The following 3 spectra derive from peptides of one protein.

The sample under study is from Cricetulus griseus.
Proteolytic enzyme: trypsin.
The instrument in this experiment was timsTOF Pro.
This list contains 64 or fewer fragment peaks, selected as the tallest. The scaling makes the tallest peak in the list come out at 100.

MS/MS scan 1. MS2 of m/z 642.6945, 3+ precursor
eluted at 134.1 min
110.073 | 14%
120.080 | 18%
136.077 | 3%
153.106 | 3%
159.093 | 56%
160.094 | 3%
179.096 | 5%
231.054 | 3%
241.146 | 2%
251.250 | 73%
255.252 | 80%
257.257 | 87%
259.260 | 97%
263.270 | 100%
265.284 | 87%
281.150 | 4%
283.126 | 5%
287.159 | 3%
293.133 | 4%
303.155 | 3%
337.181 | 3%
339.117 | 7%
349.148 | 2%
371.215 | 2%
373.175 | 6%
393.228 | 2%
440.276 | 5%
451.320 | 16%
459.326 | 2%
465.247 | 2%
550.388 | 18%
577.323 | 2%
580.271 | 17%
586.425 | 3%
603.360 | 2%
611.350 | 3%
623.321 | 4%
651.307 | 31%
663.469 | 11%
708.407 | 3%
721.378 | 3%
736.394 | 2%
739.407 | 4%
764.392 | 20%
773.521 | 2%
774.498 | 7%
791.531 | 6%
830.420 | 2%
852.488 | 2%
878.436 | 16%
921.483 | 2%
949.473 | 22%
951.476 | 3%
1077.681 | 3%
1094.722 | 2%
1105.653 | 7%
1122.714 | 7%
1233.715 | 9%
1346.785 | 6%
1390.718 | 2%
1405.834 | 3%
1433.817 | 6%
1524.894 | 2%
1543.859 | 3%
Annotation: 159.093 is imm. W | 451.320 is y1+ | 465.247 is b1+ | 550.388 is y2+ | 580.271 is b2+ | 651.307 is b3+ | 663.469 is y3+ | 736.394 is a4+ | 764.392 is b4+ | 773.521 is y4-H2O+ | 774.498 is y4-NH3+ | 791.531 is y4+ | 878.436 is b5+ | 921.483 is a6+ | 949.473 is b6+
ID: [TMTpro]-C[Carbamidomethyl]DALNAWQLVK[TMTpro]
Chance of being right: 99%

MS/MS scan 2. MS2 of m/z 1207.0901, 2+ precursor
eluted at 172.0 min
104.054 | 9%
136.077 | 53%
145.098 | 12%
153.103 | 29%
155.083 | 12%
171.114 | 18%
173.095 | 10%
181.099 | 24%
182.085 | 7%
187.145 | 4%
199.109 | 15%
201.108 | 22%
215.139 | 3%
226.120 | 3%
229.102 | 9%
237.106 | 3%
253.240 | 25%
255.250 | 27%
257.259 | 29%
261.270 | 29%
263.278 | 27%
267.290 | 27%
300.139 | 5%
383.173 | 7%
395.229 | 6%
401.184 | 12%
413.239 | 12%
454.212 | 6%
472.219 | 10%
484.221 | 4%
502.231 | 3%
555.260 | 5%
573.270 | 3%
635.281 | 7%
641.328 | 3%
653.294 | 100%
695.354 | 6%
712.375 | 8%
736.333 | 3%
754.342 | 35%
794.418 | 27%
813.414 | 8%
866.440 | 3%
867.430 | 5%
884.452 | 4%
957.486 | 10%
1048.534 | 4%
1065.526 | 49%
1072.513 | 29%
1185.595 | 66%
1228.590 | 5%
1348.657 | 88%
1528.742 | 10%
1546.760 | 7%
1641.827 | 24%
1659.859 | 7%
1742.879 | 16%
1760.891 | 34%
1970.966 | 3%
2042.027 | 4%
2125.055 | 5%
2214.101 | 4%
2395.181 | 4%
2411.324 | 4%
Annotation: 104.054 is imm. M | 136.077 is imm. Y | 171.114 is internal-PT-CO | 181.099 is internal-PT-H2O | 187.145 is internal-TL-CO | 199.109 is internal-PT | 215.139 is internal-TL | 229.102 is internal-PM | 300.139 is internal-PMA | 401.184 is internal-TPMA | 413.239 is internal-PTLT | 472.219 is internal-PMATA | 635.281 is y6-H2O+ | 641.328 is internal-PTLTPM | 653.294 is y6+ | 695.354 is b3+ | 736.333 is y7-H2O+ | 754.342 is y7+ | 794.418 is b4+ | 867.430 is y8+ | 957.486 is b5+ | 1065.526 is y10+ | 1072.513 is b6+ | 1185.595 is b7+ | 1228.590 is y11+ | 1348.657 is b8+ | 1528.742 is b10-H2O+ | 1546.760 is b10+ | 1641.827 is b11-H2O+ | 1742.879 is b12-H2O+ | 1760.891 is b12+ | 1970.966 is b14-H2O+ | 2042.027 is b15-H2O+ | 2214.101 is b17-H2O+
ID: [TMTpro]-VC[Carbamidomethyl]MVYDLYPTLTPMATAY
Chance of being right: 99%

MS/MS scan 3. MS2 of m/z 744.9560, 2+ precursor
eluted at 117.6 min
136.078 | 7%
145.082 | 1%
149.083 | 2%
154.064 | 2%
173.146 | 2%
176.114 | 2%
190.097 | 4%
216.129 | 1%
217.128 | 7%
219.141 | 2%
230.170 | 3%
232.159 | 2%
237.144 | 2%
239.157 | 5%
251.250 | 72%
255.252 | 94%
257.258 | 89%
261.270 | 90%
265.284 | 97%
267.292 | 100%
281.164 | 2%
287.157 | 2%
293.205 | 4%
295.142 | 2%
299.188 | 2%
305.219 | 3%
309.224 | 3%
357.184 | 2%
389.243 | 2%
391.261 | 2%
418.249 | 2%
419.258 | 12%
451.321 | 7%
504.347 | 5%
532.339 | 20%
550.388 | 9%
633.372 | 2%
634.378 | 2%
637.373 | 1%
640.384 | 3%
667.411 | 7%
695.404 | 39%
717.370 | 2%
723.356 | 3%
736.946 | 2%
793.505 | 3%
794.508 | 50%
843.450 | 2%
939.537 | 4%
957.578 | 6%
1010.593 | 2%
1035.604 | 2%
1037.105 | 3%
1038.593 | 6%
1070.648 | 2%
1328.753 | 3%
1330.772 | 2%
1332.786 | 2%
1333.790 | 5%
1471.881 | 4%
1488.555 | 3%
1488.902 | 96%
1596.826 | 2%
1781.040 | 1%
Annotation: 136.078 is imm. Y | 389.243 is y4-NH3++ | 391.261 is a1+ | 419.258 is b1+ | 451.321 is y1+ | 504.347 is a2+ | 532.339 is b2+ | 550.388 is y2+ | 667.411 is a3+ | 695.404 is b3+ | 794.508 is y4+ | 939.537 is b5+ | 957.578 is y5+ | 1010.593 is a6+ | 1038.593 is b6+ | 1070.648 is y6+ | 1488.902 is precursor+
ID: [TMTpro]-NLYPFVK[TMTpro]
Chance of being right: 95%

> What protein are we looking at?
Bifunctional purine biosynthesis protein ATIC (Atic, G3I1V4).

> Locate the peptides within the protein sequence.
NLYPFVK (102-108), CDALNAWQLVK (241-251), VCMVYDLYPTLTPMATAY (286-303).

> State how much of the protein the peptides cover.
Coverage: 36 of 592 residues, 6%.